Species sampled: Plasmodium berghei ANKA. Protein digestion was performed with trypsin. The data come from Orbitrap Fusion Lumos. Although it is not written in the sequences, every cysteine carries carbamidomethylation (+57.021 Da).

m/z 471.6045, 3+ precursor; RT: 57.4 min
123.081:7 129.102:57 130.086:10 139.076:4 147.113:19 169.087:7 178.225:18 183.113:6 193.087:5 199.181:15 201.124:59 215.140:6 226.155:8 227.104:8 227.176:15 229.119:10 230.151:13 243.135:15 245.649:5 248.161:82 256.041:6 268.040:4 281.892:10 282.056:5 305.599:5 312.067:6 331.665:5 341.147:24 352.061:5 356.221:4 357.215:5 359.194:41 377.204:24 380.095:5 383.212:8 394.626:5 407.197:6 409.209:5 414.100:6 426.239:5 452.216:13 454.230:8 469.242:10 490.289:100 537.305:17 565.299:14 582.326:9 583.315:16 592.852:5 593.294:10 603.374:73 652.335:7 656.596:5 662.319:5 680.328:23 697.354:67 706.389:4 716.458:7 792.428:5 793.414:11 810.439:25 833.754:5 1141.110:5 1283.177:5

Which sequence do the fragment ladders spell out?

The precursor sits at m/z 471.6045 with charge 3+, so the neutral mass is 1411.792 Da.

y ions in order from the C-terminus, measured from water plus a proton (19.018):
y1 147.113: +128.095 = K
y2 248.161: +101.048 = T
y3 377.204: +129.043 = E
y4 490.289: +113.085 = L/I
y5 603.374: +113.085 = L/I
y6 716.458: +113.084 = L/I
Step from the final y ion to the whole peptide (MH+): 696.34 = an unresolved gap

b series from the N-terminal end, starting value H+ (1.007):
b2 229.119: +228.112 = a gap that fits D + L/I, or E + V, or M + P (order open)
b3 357.215: +128.096 = K
b5 583.315: +226.100 = a gap that fits E + P (order open)
b6 697.354: +114.039 = N
b7 810.439: +113.085 = L/I

Putting the steps together: <gap 228.112>K<gap 226.100>NLLLETK. This is not a full sequence. L = Leu or Ile.

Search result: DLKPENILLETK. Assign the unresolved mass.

228.112 = DL (calculated 228.111)
226.100 = PE (calculated 226.095)
The peptide's calculated mass is 1411.792 Da.

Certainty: almost certain, 99%
Assigned peaks: 490.289 [y(4)+], 248.161 [y(2)+], 603.374 [y(5)+], 697.354 [b(6)+], 201.124 [a(2)+], 129.102 [y(1)-H2O+], 359.194 [y(3)-H2O+], 810.439 [b(7)+], 341.147 [PEN internal], 377.204 [y(3)+], 680.328 [b(6)-NH3+], 147.113 [y(1)+], 583.315 [b(5)+], 199.181 [IL-CO internal], 243.135 [LE internal], 227.176 [IL internal], 565.299 [b(5)-H2O+], 230.151 [y(2)-H2O+], 793.414 [b(7)-NH3+], 229.119 [b(2)+], 469.242 [KPEN internal], 130.086 [y(1)-NH3+], 454.230 [PENI internal], 226.155 [KP internal], 227.104 [PE internal], 716.458 [y(6)+], 215.140 [LE-CO internal], 792.428 [b(7)-H2O+], 245.649 [y(4)++], 357.215 [b(3)+], 592.852 [y(10)++], 356.221 [LLE internal]